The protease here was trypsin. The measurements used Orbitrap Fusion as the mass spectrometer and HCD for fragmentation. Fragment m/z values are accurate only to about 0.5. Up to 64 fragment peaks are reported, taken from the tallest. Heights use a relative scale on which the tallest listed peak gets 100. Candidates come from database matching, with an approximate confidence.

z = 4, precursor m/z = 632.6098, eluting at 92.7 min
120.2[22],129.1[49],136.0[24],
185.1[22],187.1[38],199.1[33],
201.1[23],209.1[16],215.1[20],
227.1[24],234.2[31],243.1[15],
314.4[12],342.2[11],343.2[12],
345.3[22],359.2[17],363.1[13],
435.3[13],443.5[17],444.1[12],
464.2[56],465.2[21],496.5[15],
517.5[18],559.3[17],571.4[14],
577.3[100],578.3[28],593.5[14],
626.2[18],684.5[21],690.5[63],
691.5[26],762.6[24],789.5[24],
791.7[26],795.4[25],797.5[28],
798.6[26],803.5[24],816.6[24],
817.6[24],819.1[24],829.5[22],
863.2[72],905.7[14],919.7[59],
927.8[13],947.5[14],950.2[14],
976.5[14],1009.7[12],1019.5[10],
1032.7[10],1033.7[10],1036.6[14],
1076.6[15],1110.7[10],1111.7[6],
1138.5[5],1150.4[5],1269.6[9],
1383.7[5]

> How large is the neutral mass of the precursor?
(m/z − 1.00728) × 4 = 2526.410 Da.

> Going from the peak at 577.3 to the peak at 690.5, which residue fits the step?
Here the gap is 113.2, a match for leucine or isoleucine (L/I) with its residue mass of 113.1.

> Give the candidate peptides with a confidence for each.
LKTLPDEVLTKEVEELILTESK
Posterior probability: 0.99

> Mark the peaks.
129.1 = y(1)-H2O, 234.2 = y(2), 343.2 = b(3), 363.1 = y(3), 464.2 = y(4), 465.2 = y(4) isotope, 559.3 = y(5)-H2O, 577.3 = y(5), 578.3 = y(5) isotope, 684.5 = b(12) 2+, 690.5 = y(6), 691.5 = y(6) isotope, 789.5 = b(14)-H2O 2+, 797.5 = b(7), 803.5 = y(7), 816.6 = y(14) 2+, 863.2 = b(15) 2+, 919.7 = b(16) 2+, 976.5 = b(17) 2+, 1009.7 = b(9), 1032.7 = b(18) 2+, 1036.6 = y(18) 2+, 1110.7 = b(10), 1111.7 = b(10) isotope, 1138.5 = b(20)-H2O 2+

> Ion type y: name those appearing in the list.
y2, y3, y4, y5, y6, y7, y14 and y18.

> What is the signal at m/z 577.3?
What appears at m/z 577.3 is y(5), namely the last 5 residues (LTESK), charge 1+.

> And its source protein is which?
Apoptosis inhibitor 5 (Api5, O35841), residues 159 to 180.

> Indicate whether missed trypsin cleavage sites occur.
It contains 2, located after K2 and K11.